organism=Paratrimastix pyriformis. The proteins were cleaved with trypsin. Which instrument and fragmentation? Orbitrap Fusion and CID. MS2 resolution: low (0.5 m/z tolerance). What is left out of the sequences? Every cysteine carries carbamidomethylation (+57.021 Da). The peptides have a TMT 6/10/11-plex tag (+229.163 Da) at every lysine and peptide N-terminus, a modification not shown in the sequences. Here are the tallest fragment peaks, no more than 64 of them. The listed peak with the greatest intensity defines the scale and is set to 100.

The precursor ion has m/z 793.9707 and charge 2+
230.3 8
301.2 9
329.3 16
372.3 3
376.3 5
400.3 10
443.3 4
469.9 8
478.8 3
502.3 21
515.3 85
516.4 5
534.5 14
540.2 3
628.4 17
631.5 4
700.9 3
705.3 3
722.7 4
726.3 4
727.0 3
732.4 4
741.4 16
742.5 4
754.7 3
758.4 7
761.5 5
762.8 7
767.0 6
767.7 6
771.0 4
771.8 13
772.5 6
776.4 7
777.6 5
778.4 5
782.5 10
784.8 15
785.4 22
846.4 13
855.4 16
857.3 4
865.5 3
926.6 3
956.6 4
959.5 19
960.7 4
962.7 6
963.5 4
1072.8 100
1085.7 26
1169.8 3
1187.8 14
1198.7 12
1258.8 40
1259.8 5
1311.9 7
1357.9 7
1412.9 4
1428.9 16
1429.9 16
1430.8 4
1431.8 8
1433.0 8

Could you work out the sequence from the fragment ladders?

The precursor at m/z 793.9707 with charge 2+ has a neutral mass of 1585.927 Da.

y ions in order from the C-terminus, measured from water plus a proton (19.018):
y(n) 502.3: +483.3 = a gap, not read here
y(n) 631.5: +129.2 = E
y(n) 732.4: +100.9 = T
y(n) 846.4: +114.0 = N
y(n) 959.5: +113.1 = L/I
y(n) 1072.8: +113.3 = L/I
y(n) 1187.8: +115.0 = D
y(n) 1258.8: +71.0 = A
From the last y ion up to MH+: 328.1 = V with the terminal +229.16

b series | from N-terminus | start H+ (1.007):
b1 329.3: +328.3 = V with the terminal +229.16
b2 400.3: +71.0 = A
b3 515.3: +115.0 = D
b4 628.4: +113.1 = L/I
b5 741.4: +113.0 = L/I
b6 855.4: +114.0 = N
b7 956.6: +101.2 = T
b8 1085.7: +129.1 = E
b9 1198.7: +113.0 = L/I
b10 1311.9: +113.2 = L/I
b11 1412.9: +101.0 = T
Spacing between the final b ion and MH+ minus water: 156.0 = R

Peptide: VADILNTELLTR | calculated mass: 1585.924 Da. The ladders do not distinguish L from I.

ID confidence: high, 99%
Interpreted peaks:
m/z 1072.8: y9
m/z 515.3: b3
m/z 1258.8: y11
m/z 1085.7: b8
m/z 502.3: y4
m/z 959.5: y8
m/z 628.4: b4
m/z 741.4: b5
m/z 855.4: b6
m/z 329.3: b1
m/z 784.8: precursor-H2O^2
m/z 1187.8: y10
m/z 846.4: y7
m/z 1198.7: b9
m/z 400.3: b2
m/z 301.2: a1
m/z 1311.9: b10
m/z 1259.8: y11 iso1
m/z 516.4: b3 iso1
m/z 956.6: b7
m/z 631.5: y5
m/z 732.4: y6
m/z 1412.9: b11
m/z 742.5: b5 iso1
m/z 1169.8: y10-H2O